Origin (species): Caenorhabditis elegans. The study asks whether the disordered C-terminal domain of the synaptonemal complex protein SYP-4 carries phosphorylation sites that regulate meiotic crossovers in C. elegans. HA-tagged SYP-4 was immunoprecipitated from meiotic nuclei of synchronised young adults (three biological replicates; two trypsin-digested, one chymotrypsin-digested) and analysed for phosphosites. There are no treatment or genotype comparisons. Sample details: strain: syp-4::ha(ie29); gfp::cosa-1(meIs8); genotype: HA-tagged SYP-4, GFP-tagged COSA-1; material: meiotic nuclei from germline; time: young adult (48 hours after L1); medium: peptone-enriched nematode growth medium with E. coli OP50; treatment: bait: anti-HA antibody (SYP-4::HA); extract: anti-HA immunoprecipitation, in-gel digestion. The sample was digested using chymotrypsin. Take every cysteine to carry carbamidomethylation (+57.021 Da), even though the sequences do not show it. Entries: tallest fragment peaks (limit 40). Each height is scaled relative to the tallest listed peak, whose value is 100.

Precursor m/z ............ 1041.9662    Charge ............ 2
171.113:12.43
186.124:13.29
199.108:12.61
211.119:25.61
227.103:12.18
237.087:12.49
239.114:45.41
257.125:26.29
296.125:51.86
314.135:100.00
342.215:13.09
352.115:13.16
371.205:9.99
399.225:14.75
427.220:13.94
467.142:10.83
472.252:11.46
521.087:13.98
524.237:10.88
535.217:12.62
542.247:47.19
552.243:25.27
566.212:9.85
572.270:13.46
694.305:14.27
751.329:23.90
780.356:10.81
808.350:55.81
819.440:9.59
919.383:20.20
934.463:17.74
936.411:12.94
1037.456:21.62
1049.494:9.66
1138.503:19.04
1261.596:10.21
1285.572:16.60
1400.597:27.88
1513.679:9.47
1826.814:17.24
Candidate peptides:
1. QQPTDIDFTTQGGKVDDW[Dioxidation], 0.90
Mods: dioxidation on W18
Chemical formula: C89H131N23O35
Calculated mass: 2081.9178 Da
Precursor error: +0.0 ppm
Intensity explained: 80%
From protein: Small ribosomal subunit protein uS2 (rps-0, P46769)
Neutral mass: 2081.918 Da
Order taken from the database: P3-D5
What each peak is: 237.087 (y1), 352.115 (y2), 467.142 (y3), 566.212 (y4), 694.305 (y5), 751.329 (y6), 808.350 (y7), 936.411 (y8), 1037.456 (y9), 1138.503 (y10), 1285.572 (y11), 1400.597 (y12), 1513.679 (y13), 1826.814 (y16), 257.125 (b2), 919.383 (y8-NH3), 239.114 (b2-H2O), 552.243 (b5-H2O), 780.356 (b7-H2O), 171.113 (internal PT-CO), 186.124 (internal GK), 199.108 (internal PT), 296.125 (internal PTD-H2O), 314.135 (internal PTD), 342.215 (internal GGKV), 371.205 (internal QGGK), 427.220 (internal PTDI), 542.247 (internal PTDID)